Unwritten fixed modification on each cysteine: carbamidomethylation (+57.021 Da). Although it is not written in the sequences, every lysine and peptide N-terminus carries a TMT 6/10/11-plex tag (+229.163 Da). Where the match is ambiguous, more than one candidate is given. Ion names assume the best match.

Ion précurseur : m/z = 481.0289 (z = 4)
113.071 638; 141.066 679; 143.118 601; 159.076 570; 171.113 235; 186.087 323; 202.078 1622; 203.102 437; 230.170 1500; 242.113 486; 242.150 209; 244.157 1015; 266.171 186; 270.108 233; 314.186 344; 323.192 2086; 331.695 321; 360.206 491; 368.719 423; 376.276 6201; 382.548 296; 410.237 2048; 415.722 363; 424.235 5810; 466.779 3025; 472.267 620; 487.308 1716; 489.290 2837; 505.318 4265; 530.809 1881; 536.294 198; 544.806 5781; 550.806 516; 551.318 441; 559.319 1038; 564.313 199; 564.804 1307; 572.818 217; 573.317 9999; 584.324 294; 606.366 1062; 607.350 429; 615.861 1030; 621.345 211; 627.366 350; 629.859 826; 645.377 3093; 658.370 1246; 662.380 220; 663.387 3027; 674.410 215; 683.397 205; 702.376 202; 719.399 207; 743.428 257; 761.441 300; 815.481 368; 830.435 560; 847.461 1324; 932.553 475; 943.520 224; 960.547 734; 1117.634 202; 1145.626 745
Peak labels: internal GT-H2O = 141.07, internal GL-CO = 143.12, internal GT = 159.08, internal GL = 171.11, internal GQ = 186.09, intact tag = 230.17, internal QL = 242.15, y2-H2O²⁺ = 244.16, y4-H2O²⁺ = 323.19, b3²⁺ = 331.70, b4²⁺ = 360.21, y1 = 376.28, b5-NH3²⁺ = 415.72, b5²⁺ = 424.24, b6-NH3²⁺ = 472.27, y2-H2O = 487.31, y2 = 505.32, b7-NH3²⁺ = 536.29, b7²⁺ = 544.81, b8-H2O²⁺ = 564.31, b8-NH3²⁺ = 564.80, b8²⁺ = 573.32, y3 = 606.37, b9-NH3²⁺ = 621.35, b9²⁺ = 629.86, y4-H2O = 645.38, b10²⁺ = 658.37, b3 = 662.38, y4 = 663.39, b4-NH3 = 702.38, b4 = 719.40, y6-H2O = 815.48, b5-NH3 = 830.44, b5 = 847.46, a6 = 932.55, b6-NH3 = 943.52, b6 = 960.55, a8 = 1117.63, b8 = 1145.63
Suggested sequence: RFEGQLQGLGTEK
Confidence: almost certain, 99%
Close rivals: nothing close
Modifications: only the fixed ones
Elemental formula: C79[13C]8H143N21[15N]2O25
Error: +1.6 ppm
Explained intensity: 75%
Backbone bonds with an ion: 10 of 12
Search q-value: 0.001
Precursor neutral mass: 1920.086 Da
Residues whose order the peaks leave open: R1-E3

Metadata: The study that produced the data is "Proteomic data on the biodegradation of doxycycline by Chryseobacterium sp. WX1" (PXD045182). Taxon: Chryseobacterium sp. P567. Conditions of this sample: strain: WX1; material: cells; time: 24 h; medium: doxycycline degradation medium. Digestion was done with trypsin. The measurements used Orbitrap Exploris 480 as the mass spectrometer and HCD for fragmentation.